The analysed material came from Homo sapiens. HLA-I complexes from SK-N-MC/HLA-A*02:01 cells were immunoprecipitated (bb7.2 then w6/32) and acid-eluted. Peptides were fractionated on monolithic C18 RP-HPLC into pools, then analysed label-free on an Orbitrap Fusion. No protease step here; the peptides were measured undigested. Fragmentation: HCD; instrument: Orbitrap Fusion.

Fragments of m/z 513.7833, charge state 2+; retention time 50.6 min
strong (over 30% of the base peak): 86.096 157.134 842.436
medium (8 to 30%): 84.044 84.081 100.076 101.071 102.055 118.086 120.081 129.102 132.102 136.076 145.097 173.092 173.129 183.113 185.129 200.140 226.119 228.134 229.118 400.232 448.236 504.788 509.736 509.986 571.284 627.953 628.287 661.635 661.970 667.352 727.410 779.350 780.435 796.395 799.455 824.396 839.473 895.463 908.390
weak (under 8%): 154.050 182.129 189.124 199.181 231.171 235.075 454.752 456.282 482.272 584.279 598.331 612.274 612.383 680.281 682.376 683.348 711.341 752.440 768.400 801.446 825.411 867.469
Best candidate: ALDDRPQVL
Probability: 99%
Formula: C44H75N13O15
Calculated mass: 1025.5506 Da
Precursor mass error: +1.4 ppm
Intensity explained: 51%
Backbone bonds with an ion: 6 of 8
Protein match: Zinc finger and BTB domain-containing protein 21 (ZBTB21, Q9ULJ3)
Location: 394-402
Identified fragments: 86.096 = immonium L/I | 842.436 = y7 | 157.134 = a2 | 796.395 = b7 | 185.129 = b2 | 448.236 = b8^2 | 229.118 = LD internal | 200.140 = QV-CO internal | 84.044 = immonium Q-NH3 | 727.410 = y6 | 228.134 = QV internal | 132.102 = y1 | 895.463 = b8 | 226.119 = PQ internal | 101.071 = immonium Q | 571.284 = b5 | 231.171 = y2 | 456.282 = y4 | 612.383 = y5 | 825.411 = y7-NH3 | 867.469 = a8 | 768.400 = a7